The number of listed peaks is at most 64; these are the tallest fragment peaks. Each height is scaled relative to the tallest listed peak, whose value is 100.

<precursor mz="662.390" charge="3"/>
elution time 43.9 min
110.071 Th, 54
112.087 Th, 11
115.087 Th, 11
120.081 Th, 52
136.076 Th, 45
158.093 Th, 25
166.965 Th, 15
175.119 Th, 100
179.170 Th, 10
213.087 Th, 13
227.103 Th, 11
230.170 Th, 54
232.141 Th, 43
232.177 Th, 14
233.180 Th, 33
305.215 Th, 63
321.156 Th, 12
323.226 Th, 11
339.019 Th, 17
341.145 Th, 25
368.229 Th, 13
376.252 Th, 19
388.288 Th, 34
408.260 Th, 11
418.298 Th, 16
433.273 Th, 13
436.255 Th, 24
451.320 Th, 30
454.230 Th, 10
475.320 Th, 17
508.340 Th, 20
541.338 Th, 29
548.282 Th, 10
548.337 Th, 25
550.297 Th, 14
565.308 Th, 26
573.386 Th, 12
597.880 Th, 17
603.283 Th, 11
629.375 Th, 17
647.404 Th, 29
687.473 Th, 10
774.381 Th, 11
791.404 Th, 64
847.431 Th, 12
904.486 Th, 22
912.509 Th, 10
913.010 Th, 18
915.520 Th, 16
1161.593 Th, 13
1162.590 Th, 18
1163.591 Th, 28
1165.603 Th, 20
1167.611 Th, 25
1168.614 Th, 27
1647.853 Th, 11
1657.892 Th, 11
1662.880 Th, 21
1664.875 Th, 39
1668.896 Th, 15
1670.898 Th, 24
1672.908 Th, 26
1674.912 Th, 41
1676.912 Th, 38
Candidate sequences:
  [TMTpro]-MNVK[TMTpro]IPENIYR - 99%
Mods: a TMTpro tag on the N-terminus and a TMTpro tag on K4; Calculated mass: 1984.1425 Da; Bond coverage: 6 of 10; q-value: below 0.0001; Source protein: Leucine-rich PPR motif-containing protein, mitochondrial (LRPPRC, P42704); Protein positions: 614-624; Organism: Homo sapiens; Precursor neutral mass: 1984.148 Da; Order taken from the database: V3-K4, P6-E7, N8-Y10
Explained peaks:
imm R-NH3: 112.09
imm Y: 136.08
y1-NH3: 158.09
y1: 175.12
whole tag: 305.22
y2-NH3: 321.16
internal PEN: 341.15
a1: 408.26
b1: 436.26
internal IPEN: 454.23
b4(2+): 541.34
y4-NH3: 548.28
b2: 550.30
y4: 565.31
b5(2+): 597.88
y6-NH3: 774.38
y6: 791.40
y7: 904.49

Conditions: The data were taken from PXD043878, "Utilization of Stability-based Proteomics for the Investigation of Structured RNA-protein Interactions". The analysed material came from Homo sapiens. The sample: strain: LNCaP; material: nuclear lysate. Proteins were digested with trypsin. Acquisition: HCD on Orbitrap Exploris 480.